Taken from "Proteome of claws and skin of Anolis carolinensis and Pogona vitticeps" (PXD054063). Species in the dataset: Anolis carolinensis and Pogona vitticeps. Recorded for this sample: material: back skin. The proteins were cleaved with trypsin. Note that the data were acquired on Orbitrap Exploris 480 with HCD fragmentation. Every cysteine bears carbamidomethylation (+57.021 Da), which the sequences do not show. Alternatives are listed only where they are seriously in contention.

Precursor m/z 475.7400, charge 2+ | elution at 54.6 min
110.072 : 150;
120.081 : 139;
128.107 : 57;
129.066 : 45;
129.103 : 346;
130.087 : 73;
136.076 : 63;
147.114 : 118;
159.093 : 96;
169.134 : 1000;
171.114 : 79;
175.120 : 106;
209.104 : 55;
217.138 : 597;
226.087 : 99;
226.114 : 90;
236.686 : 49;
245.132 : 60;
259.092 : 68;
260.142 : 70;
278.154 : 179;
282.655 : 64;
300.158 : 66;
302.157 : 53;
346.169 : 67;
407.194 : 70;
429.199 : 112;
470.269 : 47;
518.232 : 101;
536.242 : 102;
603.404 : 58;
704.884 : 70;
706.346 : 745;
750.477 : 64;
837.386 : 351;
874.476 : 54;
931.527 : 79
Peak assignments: 147.114 y(1) +K; 278.154 y(2) +M; 407.194 y(3) +E; 536.242 y(4) +E; 706.346 y(6) +GL; 837.386 y(7) +M; 245.132 b(2) +LM; 302.157 b(3) +G; 129.103 y(1)-H2O; 130.087 y(1)-NH3; 260.142 y(2)-H2O; 518.232 y(4)-H2O; 217.138 a(2); 171.114 internal GL; 259.092 internal EE; 300.158 internal GLE; 429.199 internal GLEE
Suggested sequence: LMGLEEMK
Confidence: 0.99
Elemental formula: C40H71N9O13S2 | Calculated monoisotopic mass: 949.4613 Da | Error: +4.4 ppm | Matched intensity: 57% | Bonds covered: 7 of 7 | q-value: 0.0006 | Protein match: Desmoplakin isoform X1 (DSP, A0ABM5GAM5) | Position in protein: 1102-1109 | Taxon: Pogona vitticeps | Order taken from the database: none